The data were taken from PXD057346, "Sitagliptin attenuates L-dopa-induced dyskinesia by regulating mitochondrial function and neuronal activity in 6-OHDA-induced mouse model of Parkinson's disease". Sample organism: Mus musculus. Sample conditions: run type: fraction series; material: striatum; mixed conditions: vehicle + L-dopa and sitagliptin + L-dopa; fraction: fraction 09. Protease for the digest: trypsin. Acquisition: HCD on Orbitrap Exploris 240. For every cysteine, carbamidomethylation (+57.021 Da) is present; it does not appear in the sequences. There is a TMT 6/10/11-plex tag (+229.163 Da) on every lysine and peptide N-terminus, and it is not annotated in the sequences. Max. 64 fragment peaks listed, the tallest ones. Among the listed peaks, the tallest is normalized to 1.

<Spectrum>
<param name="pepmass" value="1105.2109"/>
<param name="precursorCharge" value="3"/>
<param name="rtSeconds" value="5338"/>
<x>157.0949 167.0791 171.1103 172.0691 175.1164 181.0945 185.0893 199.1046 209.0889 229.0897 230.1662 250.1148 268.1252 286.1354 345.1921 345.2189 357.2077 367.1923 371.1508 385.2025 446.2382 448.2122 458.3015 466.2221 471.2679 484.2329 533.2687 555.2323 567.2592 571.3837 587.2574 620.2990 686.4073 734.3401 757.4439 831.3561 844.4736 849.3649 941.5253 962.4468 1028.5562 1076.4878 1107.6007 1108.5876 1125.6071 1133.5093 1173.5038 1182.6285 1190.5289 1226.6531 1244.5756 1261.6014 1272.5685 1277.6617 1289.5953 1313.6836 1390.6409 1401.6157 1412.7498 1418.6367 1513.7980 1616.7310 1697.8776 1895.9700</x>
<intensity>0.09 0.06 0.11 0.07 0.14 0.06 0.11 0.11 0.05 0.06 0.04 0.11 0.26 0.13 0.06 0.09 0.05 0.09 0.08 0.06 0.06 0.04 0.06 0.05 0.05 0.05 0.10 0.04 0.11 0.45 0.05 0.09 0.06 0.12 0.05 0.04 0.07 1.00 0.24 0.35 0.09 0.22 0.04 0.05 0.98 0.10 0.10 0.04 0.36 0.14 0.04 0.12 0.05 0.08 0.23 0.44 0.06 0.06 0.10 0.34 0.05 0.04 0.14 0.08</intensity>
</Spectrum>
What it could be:
1. DTSSNDINGGVEPTPSTVSTPSPSADLLGLR (99%)
Monoisotopic mass: 3312.6524 Da | Precursor error: -12.5 ppm | Share of listed intensity explained: 92% | Backbone bonds with an ion: 27 of 30 | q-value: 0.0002 | From protein: AP-2 complex subunit alpha-1 (Ap2a1, P17426) | Location: 634-664 | Organism: Mus musculus | Precursor neutral mass: 3312.611 Da | Residues whose order the peaks leave open: P13-T14, P15-S16, G29-L30
What each peak is: 157.0949 is internal GV, 167.0791 is internal PS-H2O, 171.1103 is internal LG, 172.0691 is internal NG, 175.1164 is y1, 181.0945 is internal PT-H2O, 185.0893 is internal PS, 199.1046 is internal PT, 229.0897 is internal NGG, 230.1662 is intact tag, 268.1252 is internal GVE-H2O, 286.1354 is internal GVE, 345.1921 is b1, 345.2189 is y3, 371.1508 is internal PSAD, 385.2025 is internal PSTV, 446.2382 is b2, 458.3015 is y4, 471.2679 is y9²⁺, 484.2329 is internal PTPST, 533.2687 is b3, 555.2323 is internal PSPSAD, 571.3837 is y5, 620.2990 is b4, 686.4073 is y6, 734.3401 is b5, 757.4439 is y7, 831.3561 is b6-H2O, 844.4736 is y8, 849.3649 is b6, 941.5253 is y9, 962.4468 is b7, 1028.5562 is y10, 1076.4878 is b8, 1107.6007 is y11-H2O, 1108.5876 is y11-NH3, 1125.6071 is y11, 1133.5093 is b9, 1173.5038 is b10-NH3, 1190.5289 is b10, 1226.6531 is y12, 1261.6014 is a11, 1272.5685 is b11-NH3, 1289.5953 is b11, 1313.6836 is y13, 1390.6409 is a12, 1401.6157 is b12-NH3, 1412.7498 is y14, 1418.6367 is b12, 1513.7980 is y15, 1616.7310 is b14, 1697.8776 is y17, 1895.9700 is y19